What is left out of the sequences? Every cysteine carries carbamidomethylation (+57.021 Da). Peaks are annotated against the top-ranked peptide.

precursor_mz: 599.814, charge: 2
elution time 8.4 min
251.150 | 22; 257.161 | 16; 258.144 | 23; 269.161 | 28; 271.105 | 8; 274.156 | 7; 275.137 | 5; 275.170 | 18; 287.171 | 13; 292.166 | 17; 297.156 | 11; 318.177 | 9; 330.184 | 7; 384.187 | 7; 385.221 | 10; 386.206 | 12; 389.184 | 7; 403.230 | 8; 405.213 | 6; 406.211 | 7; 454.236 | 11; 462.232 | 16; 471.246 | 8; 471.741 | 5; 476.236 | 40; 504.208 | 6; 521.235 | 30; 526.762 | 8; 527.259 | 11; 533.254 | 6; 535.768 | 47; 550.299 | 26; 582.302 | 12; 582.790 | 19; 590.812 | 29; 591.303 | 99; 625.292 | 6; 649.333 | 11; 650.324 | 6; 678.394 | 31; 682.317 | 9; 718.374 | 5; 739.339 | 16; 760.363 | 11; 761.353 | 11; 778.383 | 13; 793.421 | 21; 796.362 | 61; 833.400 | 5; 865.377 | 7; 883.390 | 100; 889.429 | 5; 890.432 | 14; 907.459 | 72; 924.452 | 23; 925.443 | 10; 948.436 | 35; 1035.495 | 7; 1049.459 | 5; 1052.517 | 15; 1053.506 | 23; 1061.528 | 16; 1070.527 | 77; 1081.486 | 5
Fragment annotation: y2 +QK = 275.17; y3 +Q = 403.23; y4 +F = 550.30; y5 +K = 678.39; y6 +D = 793.42; y7 +N = 907.46; y7²⁺ = 454.24; y8 +Y = 1070.53; y8²⁺ = 535.77; b2 +KY = 292.17; b3 +N = 406.21; b4 +D = 521.24; b5 +K = 649.33; b7 +FQ = 924.45; b8 +Q = 1052.52; b8²⁺ = 526.76; y2-H2O = 257.16; y2-NH3 = 258.14; y3-H2O = 385.22; y3-NH3 = 386.21; y7-NH3 = 890.43; y8-NH3 = 1053.51; y8-NH3²⁺ = 527.26; b2-H2O = 274.16; b2-NH3 = 275.14; b3-NH3 = 389.18; b4-NH3 = 504.21; b6-H2O = 778.38; b8-NH3 = 1035.50; precursor-H2O²⁺ = 590.81; precursor-NH3²⁺ = 591.30
Call: KYNDKFQQK - very strong, 99%
Mods: none
Molecular formula: C54H83N15O16
Theoretical neutral mass: 1197.6142 Da
Bonds covered: 8 of 8
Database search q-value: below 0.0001
Observed mass: 1197.613 Da
Residues the ladder does not order: none
Likely co-fragmented peptide: GGSISGGGYGSGGGK (2+, m/z 599.28): y4 = 318.18; y5 = 405.21; y6 = 462.23; y7 = 625.29; y8 = 682.32; y9 = 739.34; y10 = 796.36; y11 = 883.39

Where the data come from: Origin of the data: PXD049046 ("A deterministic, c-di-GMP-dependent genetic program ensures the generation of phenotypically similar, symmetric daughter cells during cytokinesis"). The specimen is from Myxococcus xanthus. The sample: material: cells; treatment: biotin 100 µM and cephalexin 35 µg/ml; time: 4 h; medium: 1% CTT liquid medium; extract: streptavidin enrichment of biotinylated proteins, on-bead tryptic digest. The sample was digested using trypsin. The mass spectrometer used was Orbitrap Exploris 480, with HCD as the fragmentation method.